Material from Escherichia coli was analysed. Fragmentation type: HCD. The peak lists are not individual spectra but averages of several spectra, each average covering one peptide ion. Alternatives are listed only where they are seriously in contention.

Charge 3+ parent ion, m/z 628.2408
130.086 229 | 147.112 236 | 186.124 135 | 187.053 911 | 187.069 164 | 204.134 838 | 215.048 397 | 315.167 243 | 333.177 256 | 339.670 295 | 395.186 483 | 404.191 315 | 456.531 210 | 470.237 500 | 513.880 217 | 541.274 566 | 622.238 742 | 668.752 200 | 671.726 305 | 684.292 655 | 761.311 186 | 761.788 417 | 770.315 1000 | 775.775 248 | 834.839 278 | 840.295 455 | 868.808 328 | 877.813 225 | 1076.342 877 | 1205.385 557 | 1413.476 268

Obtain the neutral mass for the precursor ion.
Evaluating 3 × (m/z − 1.00728) gives 1881.701 Da.

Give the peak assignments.
147.112: y1
204.134: y2
333.177: y3
470.237: y4
541.274: y5
339.670: y6(2+)
404.191: y7(2+)
684.292: y11(2+)
770.315: y13(2+)
513.880: y13(3+)
834.839: y14(2+)
215.048: b2
1076.342: b9
1205.385: b10
671.726: b11(2+)
1413.476: b12
775.775: b13(2+)
840.295: b14(2+)
868.808: b15(2+)
130.086: y1-NH3
186.124: y2-H2O
315.167: y3-H2O
395.186: y7-H2O(2+)
761.311: y13-H2O(2+)
187.053: a2
622.238: prec-H2O(3+)
187.069: internal EG

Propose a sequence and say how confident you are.
C[Pyro-carbamidomethyl]AEGDC[Carbamidomethyl]REDEHAHEGK, probability 0.99